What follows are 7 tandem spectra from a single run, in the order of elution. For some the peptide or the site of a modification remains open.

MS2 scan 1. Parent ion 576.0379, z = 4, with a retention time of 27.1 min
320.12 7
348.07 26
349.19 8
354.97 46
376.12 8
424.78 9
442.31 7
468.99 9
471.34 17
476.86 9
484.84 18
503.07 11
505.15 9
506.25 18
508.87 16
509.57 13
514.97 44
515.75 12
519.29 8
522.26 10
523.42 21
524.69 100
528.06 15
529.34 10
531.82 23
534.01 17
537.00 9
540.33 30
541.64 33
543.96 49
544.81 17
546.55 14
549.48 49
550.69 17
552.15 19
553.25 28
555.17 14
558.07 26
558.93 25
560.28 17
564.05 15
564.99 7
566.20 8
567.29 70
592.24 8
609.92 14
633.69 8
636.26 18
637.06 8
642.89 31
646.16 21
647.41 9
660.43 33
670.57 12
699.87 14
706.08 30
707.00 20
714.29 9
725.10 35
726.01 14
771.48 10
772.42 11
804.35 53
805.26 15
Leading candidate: not identified

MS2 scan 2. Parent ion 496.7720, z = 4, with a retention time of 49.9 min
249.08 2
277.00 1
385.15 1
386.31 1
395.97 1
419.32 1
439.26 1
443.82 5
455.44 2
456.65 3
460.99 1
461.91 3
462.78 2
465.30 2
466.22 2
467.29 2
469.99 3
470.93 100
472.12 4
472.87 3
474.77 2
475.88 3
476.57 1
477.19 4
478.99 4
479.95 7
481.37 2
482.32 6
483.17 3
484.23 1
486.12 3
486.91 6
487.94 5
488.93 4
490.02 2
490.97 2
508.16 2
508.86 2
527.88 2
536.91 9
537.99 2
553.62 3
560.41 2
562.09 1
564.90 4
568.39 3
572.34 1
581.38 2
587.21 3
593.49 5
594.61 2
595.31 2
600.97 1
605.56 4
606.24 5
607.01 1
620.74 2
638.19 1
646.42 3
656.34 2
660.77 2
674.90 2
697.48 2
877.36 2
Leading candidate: ALHGEQYLE[+57.0215]LYKPLPR
Estimated probability: 0.30
Lower-ranked matches: none of these (prob. 0.70)
Peak assignments:
| m/z | ion |
|---|---|
| 465.30 | y4-NH3 |
| 482.32 | y4 |
| 508.16 | b5 |
| 536.91 | y8(2+) |
| 674.90 | y10(2+) |

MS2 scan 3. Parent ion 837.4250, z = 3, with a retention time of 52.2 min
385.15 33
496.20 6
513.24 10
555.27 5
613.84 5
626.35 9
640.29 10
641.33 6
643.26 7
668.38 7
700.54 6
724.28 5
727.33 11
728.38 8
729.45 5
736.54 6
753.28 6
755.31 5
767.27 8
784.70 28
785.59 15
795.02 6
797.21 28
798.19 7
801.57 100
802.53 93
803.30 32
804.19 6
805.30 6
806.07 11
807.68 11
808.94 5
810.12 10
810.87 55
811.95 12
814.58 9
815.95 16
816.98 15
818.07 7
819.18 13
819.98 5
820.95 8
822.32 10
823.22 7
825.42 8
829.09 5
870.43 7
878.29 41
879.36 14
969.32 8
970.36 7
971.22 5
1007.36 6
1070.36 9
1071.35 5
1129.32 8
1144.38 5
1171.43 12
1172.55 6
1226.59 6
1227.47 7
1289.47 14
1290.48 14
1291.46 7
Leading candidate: RIQEITEQLDITTSEYE[+57.0215]KEK
Estimated probability: 0.15
Lower-ranked matches: RIQEITEQLDITTSEYEKE[+57.0215]K (prob. 0.15); RIQEITEQLDITTSEYEK[+57.0215]EK (prob. 0.10); none of these (prob. 0.60)
The doubt is over which residue is modified.
Peak assignments (best match):
| m/z | ion |
|---|---|
| 613.84 | b10(2+) |
| 640.29 | b5 |
| 641.33 | b5+i |
| 700.54 | y11(2+) |
| 724.28 | b6-NH3 |
| 753.28 | y5 |
| 806.07 | b14-H2O(2+) |
| 820.95 | y13(2+) |
| 870.43 | b7 |
| 969.32 | y7 |
| 1070.36 | y8 |
| 1071.35 | y8+i |
| 1171.43 | y9 |
| 1172.55 | y9+i |
| 1226.59 | b10 |

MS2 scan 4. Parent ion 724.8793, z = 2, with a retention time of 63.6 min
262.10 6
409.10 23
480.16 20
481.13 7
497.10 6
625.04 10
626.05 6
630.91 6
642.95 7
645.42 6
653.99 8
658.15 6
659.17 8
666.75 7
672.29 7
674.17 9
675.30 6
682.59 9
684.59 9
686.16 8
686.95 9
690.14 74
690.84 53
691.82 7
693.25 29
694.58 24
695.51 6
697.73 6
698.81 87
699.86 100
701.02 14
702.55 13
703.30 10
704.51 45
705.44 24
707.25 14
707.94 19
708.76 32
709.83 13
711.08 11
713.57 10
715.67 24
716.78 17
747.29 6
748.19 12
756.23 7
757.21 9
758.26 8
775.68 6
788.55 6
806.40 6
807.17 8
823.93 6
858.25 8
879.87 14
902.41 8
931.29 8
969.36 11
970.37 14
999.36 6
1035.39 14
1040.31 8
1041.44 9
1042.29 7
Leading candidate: [+57.0215]-DGALTQLNVAFSR
Estimated probability: 0.40
Lower-ranked matches: D[+57.0215]GALTQLNVAFSR (prob. 0.10); none of these (prob. 0.50)
The doubt is over which residue is modified.
Peak assignments (best match):
| m/z | ion |
|---|---|
| 262.10 | y2 |
| 409.10 | y3 |
| 480.16 | y4 |
| 481.13 | y4+i |
| 497.10 | b5-H2O |
| 693.25 | y6 |
| 715.67 | prec-H2O(2+) |
| 756.23 | b7 |
| 806.40 | y7 |
| 969.36 | b9 |
| 1035.39 | y9 |
| 1040.31 | b10 |

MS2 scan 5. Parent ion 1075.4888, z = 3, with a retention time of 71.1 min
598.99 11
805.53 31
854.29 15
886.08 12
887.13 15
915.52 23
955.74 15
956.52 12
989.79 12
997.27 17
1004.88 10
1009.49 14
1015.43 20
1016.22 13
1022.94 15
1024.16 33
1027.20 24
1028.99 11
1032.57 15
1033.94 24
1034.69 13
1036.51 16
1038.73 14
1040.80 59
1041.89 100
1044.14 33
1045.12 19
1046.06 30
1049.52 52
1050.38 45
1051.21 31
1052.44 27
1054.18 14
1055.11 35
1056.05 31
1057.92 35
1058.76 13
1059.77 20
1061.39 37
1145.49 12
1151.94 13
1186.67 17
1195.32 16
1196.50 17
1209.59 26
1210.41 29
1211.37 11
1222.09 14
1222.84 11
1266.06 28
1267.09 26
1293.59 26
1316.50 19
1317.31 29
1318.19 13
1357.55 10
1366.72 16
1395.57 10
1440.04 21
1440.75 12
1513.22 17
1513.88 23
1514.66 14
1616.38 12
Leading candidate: [+57.0215]-AAFFVTLDESEQGYREEDPEASIDSYAK
Estimated probability: 0.55
Lower-ranked matches: none of these (prob. 0.45)
Peak assignments:
| m/z | ion |
|---|---|
| 805.53 | y14(2+) |
| 854.29 | y8 |
| 887.13 | y15(2+) |
| 915.52 | y16(2+) |
| 1015.43 | b17(2+) |
| 1044.14 | y18(2+) |
| 1151.94 | y20(2+) |
| 1209.59 | y21(2+) |
| 1266.06 | y22(2+) |
| 1316.50 | y23(2+) |
| 1395.57 | b12 |
| 1440.04 | y25(2+) |
| 1513.22 | y26(2+) |

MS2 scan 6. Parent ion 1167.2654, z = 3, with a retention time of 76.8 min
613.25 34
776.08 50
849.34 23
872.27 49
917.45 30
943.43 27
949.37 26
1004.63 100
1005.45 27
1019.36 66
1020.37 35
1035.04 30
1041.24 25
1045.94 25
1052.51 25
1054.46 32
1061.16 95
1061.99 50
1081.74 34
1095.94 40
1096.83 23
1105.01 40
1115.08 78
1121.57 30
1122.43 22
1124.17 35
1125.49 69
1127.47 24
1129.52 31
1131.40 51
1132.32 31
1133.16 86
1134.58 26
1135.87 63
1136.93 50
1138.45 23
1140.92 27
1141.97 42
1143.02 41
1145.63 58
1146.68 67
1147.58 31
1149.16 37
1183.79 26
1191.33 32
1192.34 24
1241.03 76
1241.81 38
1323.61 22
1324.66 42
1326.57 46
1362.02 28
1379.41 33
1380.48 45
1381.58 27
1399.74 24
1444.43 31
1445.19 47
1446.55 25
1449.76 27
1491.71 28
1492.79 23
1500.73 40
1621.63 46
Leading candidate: SFQHLLQTLNRPDSELQLSTGN[+0.9840]GLFVNNDLK
Estimated probability: 0.90
Elemental formula: C153H243N43O51
Peak assignments:
| m/z | ion |
|---|---|
| 613.25 | b5 |
| 776.08 | b13(2+) |
| 849.34 | y7 or y23(3+) |
| 1004.63 | b17(2+) or b27(3+) |
| 1019.36 | y9 |
| 1020.37 | y9+i |
| 1052.51 | b18-NH3(2+) or b18-H2O(2+) |
| 1061.16 | b18(2+) |
| 1081.74 | y20(2+) |
| 1105.01 | b19(2+) |
| 1134.58 | y10 |
| 1138.45 | y30(3+) |
| 1183.79 | b21(2+) |
| 1241.03 | b22(2+) |
| 1323.61 | y24(2+) |
| 1326.57 | b24(2+) |
| 1399.74 | b25(2+) |
| 1444.43 | y26(2+) |
| 1500.73 | y27(2+) |

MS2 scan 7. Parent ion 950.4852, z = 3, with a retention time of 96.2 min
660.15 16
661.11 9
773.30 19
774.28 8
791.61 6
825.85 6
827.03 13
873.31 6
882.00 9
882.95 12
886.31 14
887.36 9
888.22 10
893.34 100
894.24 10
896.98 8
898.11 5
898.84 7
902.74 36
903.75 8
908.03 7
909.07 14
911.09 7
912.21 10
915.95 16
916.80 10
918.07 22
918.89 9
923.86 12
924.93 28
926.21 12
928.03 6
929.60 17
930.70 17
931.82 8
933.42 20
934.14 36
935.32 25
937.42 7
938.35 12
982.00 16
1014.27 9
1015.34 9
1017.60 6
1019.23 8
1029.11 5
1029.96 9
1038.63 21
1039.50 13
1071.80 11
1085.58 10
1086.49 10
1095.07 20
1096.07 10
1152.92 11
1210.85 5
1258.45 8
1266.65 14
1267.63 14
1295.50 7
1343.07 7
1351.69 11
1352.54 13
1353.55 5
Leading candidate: LPRDDLC[+57.0215]QYVTSSDLAQILDDLGIK selected as M+1
Estimated probability: 0.90
Elemental formula: C123H202N32O43S | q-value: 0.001
Peak assignments:
| m/z | ion |
|---|---|
| 660.15 | y6 |
| 661.11 | y6+i |
| 773.30 | y7 |
| 774.28 | y7+i |
| 825.85 | b14(2+) |
| 873.31 | b15-H2O(2+) |
| 886.31 | y8 |
| 887.36 | y8+i |
| 918.07 | b16(2+) |
| 926.21 | y17(2+) |
| 982.00 | b17(2+) |
| 1014.27 | y9 |
| 1038.63 | b18(2+) |
| 1085.58 | y10 |
| 1095.07 | b19(2+) |
| 1266.65 | b22(2+) |
| 1351.69 | b24(2+) |

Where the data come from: Experimental condition: material: liver. The digesting enzyme was trypsin. Ions fragmented via CID. Fragment tolerance: 0.5 m/z.